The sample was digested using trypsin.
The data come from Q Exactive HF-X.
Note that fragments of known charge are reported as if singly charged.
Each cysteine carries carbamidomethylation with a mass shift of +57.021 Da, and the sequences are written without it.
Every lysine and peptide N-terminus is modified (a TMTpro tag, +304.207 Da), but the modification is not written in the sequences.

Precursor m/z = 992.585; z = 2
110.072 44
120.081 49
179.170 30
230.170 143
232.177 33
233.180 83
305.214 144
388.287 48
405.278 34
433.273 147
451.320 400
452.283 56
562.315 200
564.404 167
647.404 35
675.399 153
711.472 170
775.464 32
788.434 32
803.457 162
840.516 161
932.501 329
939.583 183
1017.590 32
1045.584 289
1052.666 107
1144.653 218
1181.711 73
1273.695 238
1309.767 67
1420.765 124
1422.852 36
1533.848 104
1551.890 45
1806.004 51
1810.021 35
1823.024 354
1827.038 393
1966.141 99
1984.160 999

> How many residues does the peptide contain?
11 amino acid residues.

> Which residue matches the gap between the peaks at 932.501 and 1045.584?
Subtraction gives 113.083, which matches the residue mass of leucine or isoleucine (L/I) (113.084).

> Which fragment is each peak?
y1 at 451.320; y2 at 564.404; y3 at 711.472; y4 at 840.516; y5 at 939.583; y6 at 1052.666; y7 at 1181.711; y8 at 1309.767; y9 at 1422.852; y10 at 1551.890; b1 at 433.273; b2 at 562.315; b3 at 675.399; b4 at 803.457; b5 at 932.501; b6 at 1045.584; b7 at 1144.653; b8 at 1273.695; b9 at 1420.765; b10 at 1533.848; a1 at 405.278; a3 at 647.404; a4 at 775.464; a6 at 1017.590; p at 1984.160; imm. F at 120.081; tag ion at 305.214

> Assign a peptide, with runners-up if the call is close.
QELQEIVEFLK 99%

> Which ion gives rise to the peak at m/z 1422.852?
The ion at m/z 1422.852 is y9, corresponding to the last 9 residues (LQEIVEFLK), charge 1+.

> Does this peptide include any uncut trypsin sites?
None were missed.